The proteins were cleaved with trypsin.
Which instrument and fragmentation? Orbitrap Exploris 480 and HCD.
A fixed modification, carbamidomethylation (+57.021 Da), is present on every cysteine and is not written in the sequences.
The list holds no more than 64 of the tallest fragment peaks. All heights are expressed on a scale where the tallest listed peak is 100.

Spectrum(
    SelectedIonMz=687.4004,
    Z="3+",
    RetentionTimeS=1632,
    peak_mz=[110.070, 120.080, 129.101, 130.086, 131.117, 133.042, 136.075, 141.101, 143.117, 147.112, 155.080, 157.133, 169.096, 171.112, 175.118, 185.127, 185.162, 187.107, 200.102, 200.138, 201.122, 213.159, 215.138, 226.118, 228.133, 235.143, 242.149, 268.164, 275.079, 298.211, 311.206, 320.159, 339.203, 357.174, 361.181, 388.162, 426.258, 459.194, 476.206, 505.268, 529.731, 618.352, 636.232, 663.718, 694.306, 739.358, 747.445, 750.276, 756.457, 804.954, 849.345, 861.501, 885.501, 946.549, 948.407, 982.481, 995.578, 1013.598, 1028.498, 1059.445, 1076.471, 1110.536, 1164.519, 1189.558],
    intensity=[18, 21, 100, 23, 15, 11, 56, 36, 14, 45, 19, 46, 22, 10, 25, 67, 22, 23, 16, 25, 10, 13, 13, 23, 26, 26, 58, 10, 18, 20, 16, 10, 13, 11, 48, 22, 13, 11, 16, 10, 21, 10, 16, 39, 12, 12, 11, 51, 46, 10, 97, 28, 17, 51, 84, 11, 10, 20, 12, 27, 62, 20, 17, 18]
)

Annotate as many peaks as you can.
129.101 y(1)-H2O
130.086 y(1)-NH3
141.101 a(2)
147.112 y(1)
169.096 b(2)
201.122 y(4)-NH3++
226.118 b(3)
268.164 internal PGI
311.206 a(4)
339.203 b(4)
663.718 y(18)+++
747.445 y(13)++
756.457 y(7)
804.954 y(14)++
861.501 y(15)++
885.501 y(8)
946.549 y(17)++
995.578 y(9)-H2O
1013.598 y(9)

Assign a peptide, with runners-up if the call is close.
APGIIDRQPVKEPLQTGIK - 99%